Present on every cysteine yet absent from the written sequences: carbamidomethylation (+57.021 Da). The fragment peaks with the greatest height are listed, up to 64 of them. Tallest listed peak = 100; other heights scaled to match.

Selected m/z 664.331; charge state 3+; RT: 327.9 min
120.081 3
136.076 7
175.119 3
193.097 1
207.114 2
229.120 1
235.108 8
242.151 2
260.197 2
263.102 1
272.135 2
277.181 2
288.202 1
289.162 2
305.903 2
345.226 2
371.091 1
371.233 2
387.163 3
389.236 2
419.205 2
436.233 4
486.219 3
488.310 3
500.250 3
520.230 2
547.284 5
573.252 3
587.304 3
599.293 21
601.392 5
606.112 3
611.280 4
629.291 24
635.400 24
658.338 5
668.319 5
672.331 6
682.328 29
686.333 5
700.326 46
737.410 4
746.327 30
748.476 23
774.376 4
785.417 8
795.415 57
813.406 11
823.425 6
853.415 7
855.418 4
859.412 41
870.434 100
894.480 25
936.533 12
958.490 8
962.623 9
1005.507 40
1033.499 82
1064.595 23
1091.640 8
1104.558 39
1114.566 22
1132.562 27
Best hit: RDDLEALGYVLM(+15.99)YFNR (confident)
PTMs: oxidation on M12; Chemical formula: C89H135N23O27S; Calculated mass: 1989.9618 Da; Backbone bonds with an ion: 14 of 15; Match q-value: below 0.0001; Organism: Toxoplasma gondii; Measured neutral mass: 1989.971 Da; Order not fixed by the main ion series: R1-D2
Assignments:
  175.119 y1
  289.162 y2
  436.233 y3
  599.293 y4
  746.327 y5
  859.412 y6
  958.490 y7
  272.135 b2
  387.163 b3
  500.250 b4
  629.291 b5
  700.326 b6
  813.406 b7
  870.434 b8
  1033.499 b9
  1132.562 b10
  419.205 y3-NH3
  682.328 y5-CH4SO
  795.415 y6-CH4SO
  894.480 y7-CH4SO
  611.280 b5-H2O
  853.415 b8-NH3
  1114.566 b10-H2O
  672.331 a6
  785.417 a7
  1005.507 a9
  229.120 int. DL
  120.081 immonium F
  136.076 immonium Y
Probably co-isolated: LGAEDSILQGASTFLVELK (3+), giving b3 242.151, y2 260.197, b5 486.219, y4 488.310, b6 573.252, y5 601.392, b7 686.333, y10 1064.595

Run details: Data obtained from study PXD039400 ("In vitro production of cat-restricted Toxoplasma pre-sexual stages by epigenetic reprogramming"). Species listed for the study: Homo sapiens and Toxoplasma gondii RH. Sample details: strain: RH AP2XII-1 mAID / AP2XI-2 mAID; material: infected human foreskin fibroblast cells; genotype: AP2XII-1 and AP2XI-2 conditional double knockdown (auxin-inducible degron); treatment: indole-3-acetic acid (AP2 depletion); time: 48 h; medium: DMEM with 10% fetal bovine serum. Digestion was done with trypsin. MS used: Q Exactive HF.